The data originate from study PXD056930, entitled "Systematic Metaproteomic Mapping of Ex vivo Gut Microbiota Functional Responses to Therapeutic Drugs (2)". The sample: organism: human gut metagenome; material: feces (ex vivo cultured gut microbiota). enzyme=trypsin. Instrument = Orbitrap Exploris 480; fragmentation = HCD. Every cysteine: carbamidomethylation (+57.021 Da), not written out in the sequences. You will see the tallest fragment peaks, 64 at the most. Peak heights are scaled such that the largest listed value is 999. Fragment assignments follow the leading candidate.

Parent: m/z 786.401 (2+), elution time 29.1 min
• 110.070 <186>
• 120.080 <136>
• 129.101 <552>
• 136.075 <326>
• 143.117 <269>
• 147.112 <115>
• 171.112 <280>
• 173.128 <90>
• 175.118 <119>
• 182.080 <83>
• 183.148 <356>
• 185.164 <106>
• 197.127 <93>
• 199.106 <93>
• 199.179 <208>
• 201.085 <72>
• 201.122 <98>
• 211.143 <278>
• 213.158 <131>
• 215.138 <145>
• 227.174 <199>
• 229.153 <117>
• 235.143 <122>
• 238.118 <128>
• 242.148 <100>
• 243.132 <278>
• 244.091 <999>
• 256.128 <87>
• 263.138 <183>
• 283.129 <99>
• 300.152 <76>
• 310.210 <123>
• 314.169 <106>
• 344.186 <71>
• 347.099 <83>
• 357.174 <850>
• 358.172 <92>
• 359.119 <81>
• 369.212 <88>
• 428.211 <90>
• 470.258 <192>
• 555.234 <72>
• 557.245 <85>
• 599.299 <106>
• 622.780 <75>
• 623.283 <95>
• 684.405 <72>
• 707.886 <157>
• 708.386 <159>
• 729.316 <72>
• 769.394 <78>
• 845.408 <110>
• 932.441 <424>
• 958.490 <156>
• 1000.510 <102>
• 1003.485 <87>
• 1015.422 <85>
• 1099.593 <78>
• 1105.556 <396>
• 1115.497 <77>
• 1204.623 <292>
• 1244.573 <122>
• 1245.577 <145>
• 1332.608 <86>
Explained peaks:
mz,ion
1003.485,y9
1244.573,y12 +PSG
622.780,y12²⁺
227.174,b2 +LI
171.112,y2-H2O
300.152,y3-H2O
310.210,b3-H2O
199.179,a2
623.283,y12²⁺+i
1245.577,y12+i
Candidate: LITPSGEEAAREEGI (uncertain, 45%)
Neutral mass: 1570.787 Da